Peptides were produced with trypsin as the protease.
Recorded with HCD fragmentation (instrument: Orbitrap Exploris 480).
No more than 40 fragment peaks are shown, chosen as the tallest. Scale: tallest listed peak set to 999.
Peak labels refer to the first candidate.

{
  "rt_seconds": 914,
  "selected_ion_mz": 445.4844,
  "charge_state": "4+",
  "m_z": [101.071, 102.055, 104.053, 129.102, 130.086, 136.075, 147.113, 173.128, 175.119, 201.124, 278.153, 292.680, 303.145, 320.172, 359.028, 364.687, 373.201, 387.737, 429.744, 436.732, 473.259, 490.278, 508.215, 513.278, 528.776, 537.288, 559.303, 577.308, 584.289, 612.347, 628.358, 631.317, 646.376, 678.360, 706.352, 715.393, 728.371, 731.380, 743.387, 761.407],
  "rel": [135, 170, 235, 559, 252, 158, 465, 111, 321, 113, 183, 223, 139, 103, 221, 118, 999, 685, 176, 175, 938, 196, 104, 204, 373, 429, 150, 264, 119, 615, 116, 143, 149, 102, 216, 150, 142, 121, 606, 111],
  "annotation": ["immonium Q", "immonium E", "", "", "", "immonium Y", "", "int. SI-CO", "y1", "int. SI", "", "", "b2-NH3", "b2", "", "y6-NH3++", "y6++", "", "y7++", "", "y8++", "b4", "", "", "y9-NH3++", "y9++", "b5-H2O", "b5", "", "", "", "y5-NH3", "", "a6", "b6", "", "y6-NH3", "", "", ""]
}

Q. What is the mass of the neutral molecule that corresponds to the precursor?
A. 1777.908 Da. Working: subtract the proton mass 1.00728 from the m/z, then multiply by 4.

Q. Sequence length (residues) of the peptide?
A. Length: 15 residues.

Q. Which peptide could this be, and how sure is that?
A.
* YRLGSEQSIPTRTDR (99%)

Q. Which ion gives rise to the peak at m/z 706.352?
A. The peak at m/z 706.352 is b6: the first 6 residues (YRLGSE), charge 1+.

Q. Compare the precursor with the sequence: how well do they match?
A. That is an error of +0.8 ppm, since the calculated m/z is 445.4841.

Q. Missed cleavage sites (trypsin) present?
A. The number of missed sites is 2: after R2 and R12.